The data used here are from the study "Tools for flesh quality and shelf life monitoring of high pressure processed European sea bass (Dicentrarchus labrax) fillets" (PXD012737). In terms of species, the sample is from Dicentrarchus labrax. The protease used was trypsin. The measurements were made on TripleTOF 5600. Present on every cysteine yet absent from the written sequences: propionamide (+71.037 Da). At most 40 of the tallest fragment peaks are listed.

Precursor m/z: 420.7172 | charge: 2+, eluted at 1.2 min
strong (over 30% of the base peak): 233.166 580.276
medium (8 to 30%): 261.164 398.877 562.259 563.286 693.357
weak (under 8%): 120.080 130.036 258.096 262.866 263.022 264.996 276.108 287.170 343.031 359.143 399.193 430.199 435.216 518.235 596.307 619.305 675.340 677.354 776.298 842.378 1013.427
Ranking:
#1 FICTTGK (favoured, 75%)
#2 other (outside chance, 25%)
Ion assignments: 120.08 [immonium F], 233.17 [a2], 261.16 [b2], 287.17 [y3-H2O], 518.24 [b4-H2O], 562.26 [y5-H2O], 580.28 [y5], 675.34 [y6-H2O], 693.36 [y6]